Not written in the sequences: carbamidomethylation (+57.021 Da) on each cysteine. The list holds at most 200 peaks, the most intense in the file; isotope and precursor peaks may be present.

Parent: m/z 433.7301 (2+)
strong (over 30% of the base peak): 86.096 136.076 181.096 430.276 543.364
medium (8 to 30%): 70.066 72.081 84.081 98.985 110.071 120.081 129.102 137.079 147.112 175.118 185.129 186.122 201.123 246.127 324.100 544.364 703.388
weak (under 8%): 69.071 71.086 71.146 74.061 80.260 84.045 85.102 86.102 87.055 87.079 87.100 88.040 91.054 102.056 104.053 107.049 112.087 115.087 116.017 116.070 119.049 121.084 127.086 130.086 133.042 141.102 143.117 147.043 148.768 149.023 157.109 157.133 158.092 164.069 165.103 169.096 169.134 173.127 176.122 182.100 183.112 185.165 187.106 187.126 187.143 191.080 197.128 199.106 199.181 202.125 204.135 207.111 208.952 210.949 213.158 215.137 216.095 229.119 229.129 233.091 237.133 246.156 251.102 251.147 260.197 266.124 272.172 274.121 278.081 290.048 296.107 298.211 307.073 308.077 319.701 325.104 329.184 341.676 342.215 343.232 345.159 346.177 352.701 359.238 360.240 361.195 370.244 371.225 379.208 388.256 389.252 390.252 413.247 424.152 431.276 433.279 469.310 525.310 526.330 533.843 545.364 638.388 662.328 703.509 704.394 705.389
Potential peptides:
  YCIALAR (confident, 99%)
Molecular formula: C38H63N11O10S; Monoisotopic mass: 865.4480 Da; Precursor mass error: -2.7 ppm; Explained intensity: 51%; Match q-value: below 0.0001; Protein: Transcription elongation factor SPT6 (SPT6, P23615); Protein positions: 876-882; Protein's organism: Saccharomyces cerevisiae; Residues whose order the peaks leave open: none
Peak annotations:
86.10 → immonium L/I
112.09 → immonium R-NH3
133.04 → immonium C(cam)
136.08 → immonium Y
137.08 → immonium Y isotope
157.11 → y_1-H2O
157.13 → IA-CO internal
158.09 → y_1-NH3
175.12 → y_1
176.12 → y_1 isotope
185.13 → IA internal
229.13 → y_2-NH3
246.13 → CI-CO internal
246.16 → y_2
274.12 → CI internal
296.11 → a_2
298.21 → IAL internal
324.10 → b_2
325.10 → b_2 isotope
342.22 → y_3-NH3
345.16 → CIA internal
359.24 → y_3
360.24 → y_3 isotope
413.25 → y_4-NH3
430.28 → y_4
431.28 → y_4 isotope
526.33 → y_5-NH3
543.36 → y_5
544.36 → y_5 isotope
545.36 → y_5 2nd isotope
703.39 → y_6
704.39 → y_6 isotope

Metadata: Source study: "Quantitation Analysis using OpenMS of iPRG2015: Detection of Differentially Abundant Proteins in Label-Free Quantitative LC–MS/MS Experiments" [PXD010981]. The sample under study is from Saccharomyces cerevisiae. The proteins underwent trypsin digestion. Spectra from Q Exactive, fragmentation method HCD.